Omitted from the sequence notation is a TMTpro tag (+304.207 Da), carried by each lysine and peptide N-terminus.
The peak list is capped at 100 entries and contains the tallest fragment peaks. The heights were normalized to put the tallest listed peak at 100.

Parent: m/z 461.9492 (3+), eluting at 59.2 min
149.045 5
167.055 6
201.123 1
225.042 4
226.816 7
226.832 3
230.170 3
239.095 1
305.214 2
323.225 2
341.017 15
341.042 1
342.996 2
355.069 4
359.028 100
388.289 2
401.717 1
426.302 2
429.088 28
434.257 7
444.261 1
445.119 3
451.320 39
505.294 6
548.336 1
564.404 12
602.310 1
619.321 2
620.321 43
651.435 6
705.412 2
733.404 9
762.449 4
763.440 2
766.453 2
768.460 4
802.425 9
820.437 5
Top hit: EADLSLK
Confidence: almost certain, 99%
Mods: only the fixed ones; Mass error: -0.6 ppm; Matched intensity: 40%; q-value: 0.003; Precursor neutral mass: 1382.826 Da
Peak annotations: 620.321 = b3; 451.320 = y1; 564.404 = y2; 802.425 = b5-H2O; 733.404 = b4; 434.257 = b1; 505.294 = b2; 651.435 = y3; 820.437 = b5; 305.214 = whole tag; 705.412 = a4; 602.310 = b3-H2O

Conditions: Cleavage enzyme: trypsin. Spectra were acquired on Orbitrap Fusion Lumos.